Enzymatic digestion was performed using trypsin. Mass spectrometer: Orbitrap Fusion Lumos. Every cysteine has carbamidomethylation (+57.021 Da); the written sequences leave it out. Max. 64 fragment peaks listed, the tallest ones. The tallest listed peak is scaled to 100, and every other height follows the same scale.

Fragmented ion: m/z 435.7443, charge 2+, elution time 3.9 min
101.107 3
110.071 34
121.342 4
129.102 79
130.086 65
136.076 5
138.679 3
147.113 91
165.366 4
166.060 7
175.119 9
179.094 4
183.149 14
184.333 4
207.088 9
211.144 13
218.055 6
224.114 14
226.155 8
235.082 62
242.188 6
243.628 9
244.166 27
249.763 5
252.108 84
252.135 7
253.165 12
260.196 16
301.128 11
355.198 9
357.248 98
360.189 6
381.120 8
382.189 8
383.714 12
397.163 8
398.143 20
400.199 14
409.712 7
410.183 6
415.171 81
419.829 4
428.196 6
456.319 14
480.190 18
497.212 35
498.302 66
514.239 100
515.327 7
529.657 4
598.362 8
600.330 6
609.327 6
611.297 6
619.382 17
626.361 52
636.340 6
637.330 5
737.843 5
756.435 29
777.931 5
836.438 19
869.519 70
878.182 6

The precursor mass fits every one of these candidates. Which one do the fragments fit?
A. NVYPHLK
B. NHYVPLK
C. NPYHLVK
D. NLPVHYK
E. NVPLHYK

Answer: B
Compare the matched b and y ions: 4 for A, 10 for B, 2 for C, 2 for D and 2 for E.

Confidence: firm, 99%
Matched peaks: imm. K 101.107, imm. H 110.071, y1-H2O 129.102, y1-NH3 130.086, imm. Y 136.076, y1 147.113, PL-CO internal 183.149, PL internal 211.144, a2 224.114, b2-NH3 235.082, y2-H2O 242.188, b2 252.108, y2 260.196, HY internal 301.128, y3 357.248, YVP internal 360.189, b3-H2O 397.163, b3-NH3 398.143, HYV internal 400.199, b3 415.171, y4 456.319, b4-NH3 497.212, b4 514.239, b5 611.297, y5 619.382, y6 756.435